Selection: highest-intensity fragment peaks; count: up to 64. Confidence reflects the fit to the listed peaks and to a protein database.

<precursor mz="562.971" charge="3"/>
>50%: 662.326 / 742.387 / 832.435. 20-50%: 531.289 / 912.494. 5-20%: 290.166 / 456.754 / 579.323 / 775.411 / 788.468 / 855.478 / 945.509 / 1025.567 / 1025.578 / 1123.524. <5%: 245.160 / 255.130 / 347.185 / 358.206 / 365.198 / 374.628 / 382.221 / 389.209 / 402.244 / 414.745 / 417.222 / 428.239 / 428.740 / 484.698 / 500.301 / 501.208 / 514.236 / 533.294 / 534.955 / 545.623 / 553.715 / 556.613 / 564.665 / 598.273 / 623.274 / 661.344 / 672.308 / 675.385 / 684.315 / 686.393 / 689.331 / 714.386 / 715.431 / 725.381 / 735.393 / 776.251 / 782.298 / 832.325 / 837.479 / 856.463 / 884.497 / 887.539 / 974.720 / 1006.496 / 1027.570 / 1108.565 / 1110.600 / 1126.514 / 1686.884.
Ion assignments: 832.435 -> y7, 662.326 -> y5, 742.387 -> b5, 912.494 -> b7, 531.289 -> y4, 579.323 -> b4, 775.411 -> y6, 945.509 -> y8, 855.478 -> b6, 1025.578 -> b8, 456.754 -> b7(2+), 290.166 -> b4(2+), 365.198 -> b3, 347.185 -> b3-H2O, 402.244 -> y3, 428.239 -> b6(2+), 884.497 -> a7
Sequence: HQVK(+86.04)YLGLMENLR
Confidence: 0.90
Formula: C75H123N21O21S
Calculated mass: 1685.8923 Da
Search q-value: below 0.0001
Protein match: Unconventional myosin-Ic (Myo1c, Q9WTI7)
Protein positions: 644-656
Organism: Mus musculus

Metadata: The sample under study is from Mus musculus. Protein cleavage by trypsin. The data come from timsTOF Pro. Processing: isotope clusters collapsed and converted to charge 1; other peaks left as measured.